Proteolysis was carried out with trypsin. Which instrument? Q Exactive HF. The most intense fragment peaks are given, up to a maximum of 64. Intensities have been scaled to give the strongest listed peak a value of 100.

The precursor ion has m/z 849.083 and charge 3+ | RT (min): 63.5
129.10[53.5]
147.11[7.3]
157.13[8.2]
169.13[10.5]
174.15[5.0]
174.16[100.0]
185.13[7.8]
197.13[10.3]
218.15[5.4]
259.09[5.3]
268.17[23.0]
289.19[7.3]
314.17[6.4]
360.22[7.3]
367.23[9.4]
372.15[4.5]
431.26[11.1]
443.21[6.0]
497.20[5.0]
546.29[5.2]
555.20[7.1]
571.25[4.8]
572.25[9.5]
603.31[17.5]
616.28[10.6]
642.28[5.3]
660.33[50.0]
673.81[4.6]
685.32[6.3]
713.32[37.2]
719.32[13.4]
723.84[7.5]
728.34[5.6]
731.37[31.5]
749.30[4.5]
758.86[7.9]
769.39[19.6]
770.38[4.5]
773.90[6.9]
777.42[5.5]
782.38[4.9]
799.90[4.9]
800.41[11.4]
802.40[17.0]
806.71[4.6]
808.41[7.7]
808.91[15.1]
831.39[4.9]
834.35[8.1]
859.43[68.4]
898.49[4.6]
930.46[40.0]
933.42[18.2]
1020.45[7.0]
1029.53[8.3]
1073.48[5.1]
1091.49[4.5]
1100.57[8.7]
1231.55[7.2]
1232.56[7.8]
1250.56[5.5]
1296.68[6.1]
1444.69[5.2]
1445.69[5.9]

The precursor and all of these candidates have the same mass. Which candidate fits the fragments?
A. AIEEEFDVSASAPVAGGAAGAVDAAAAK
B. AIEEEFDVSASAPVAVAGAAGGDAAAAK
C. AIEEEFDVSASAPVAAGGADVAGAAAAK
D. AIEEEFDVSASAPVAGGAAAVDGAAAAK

Choice B, AIEEEFDVSASAPVAVAGAAGGDAAAAK. How many b and y ions does each candidate match? 19 for A, 25 for B, 18 for C and 19 for D.

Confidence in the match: 0.99
Fragment matches:
m/z 859.43: y11+
m/z 129.10: y1-H2O+
m/z 660.33: y8+
m/z 930.46: y12+
m/z 731.37: y9+
m/z 268.17: int. APV
m/z 933.42: b8+
m/z 603.31: y7+
m/z 802.40: y10+
m/z 719.32: b6+
m/z 431.26: y5+
m/z 169.13: int. PV-CO
m/z 197.13: int. PV
m/z 572.25: b5+
m/z 367.23: int. PVAV
m/z 1100.57: y14+
m/z 1029.53: y13+
m/z 157.13: a2+
m/z 834.35: b7+
m/z 1232.56: b12-H2O+ M+1
m/z 185.13: b2+
m/z 147.11: y1+
m/z 289.19: y3+
m/z 360.22: y4+
m/z 1231.55: b12-H2O+
m/z 1020.45: b9+
m/z 314.17: b3+
m/z 1296.68: y16+
m/z 443.21: b4+
m/z 1445.69: b14+
m/z 218.15: y2+
m/z 259.09: int. EE
m/z 546.29: y6+
m/z 1073.48: b10-H2O+
m/z 1091.49: b10+